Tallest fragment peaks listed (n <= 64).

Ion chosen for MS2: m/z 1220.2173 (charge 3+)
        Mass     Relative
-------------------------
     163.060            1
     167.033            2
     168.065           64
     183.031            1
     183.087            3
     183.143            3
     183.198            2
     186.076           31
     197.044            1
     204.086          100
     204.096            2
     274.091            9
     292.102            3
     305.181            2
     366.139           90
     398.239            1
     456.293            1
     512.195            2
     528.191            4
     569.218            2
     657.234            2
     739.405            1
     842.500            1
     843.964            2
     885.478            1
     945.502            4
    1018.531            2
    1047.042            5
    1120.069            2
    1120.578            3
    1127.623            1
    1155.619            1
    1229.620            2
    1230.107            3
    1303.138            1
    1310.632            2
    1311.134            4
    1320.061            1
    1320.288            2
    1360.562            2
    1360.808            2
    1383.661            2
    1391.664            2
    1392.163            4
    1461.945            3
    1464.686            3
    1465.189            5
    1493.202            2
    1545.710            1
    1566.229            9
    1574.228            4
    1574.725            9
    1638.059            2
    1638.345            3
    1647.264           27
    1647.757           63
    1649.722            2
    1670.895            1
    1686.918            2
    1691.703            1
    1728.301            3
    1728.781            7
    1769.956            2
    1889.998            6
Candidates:
1. VTVRPGESVMVNISAK, glycosylated (about 1972 Da of glycan, composition uncertain) 90%
Observed mass: 3657.630 Da
Fragment matches:
- y3 +SAK, 305.18
- b4, 456.29
- b7 +PGE, 739.41
- b11, 1155.62
- a11, 1127.62
- HexNAc-2H2O, 168.07
- HexNAc-H2O, 186.08
- HexNAc, 204.09
- HexHexNAc, 366.14
- HexHexNAcFuc, 512.20
- Hex2HexNAc, 528.19
- Y0++, 843.96
- Y1++, 945.50
- Y1+Fuc++, 1018.53
- Y2++, 1047.04
- Y2+Fuc++, 1120.07
- Y0, 1686.92
- Y1, 1890.00
- Y2+Fuc++ M+1, 1120.58

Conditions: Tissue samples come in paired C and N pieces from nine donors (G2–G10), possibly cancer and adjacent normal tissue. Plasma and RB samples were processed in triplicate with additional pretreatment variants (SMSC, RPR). The digestion used trypsin. The spectra were recorded with HCD fragmentation.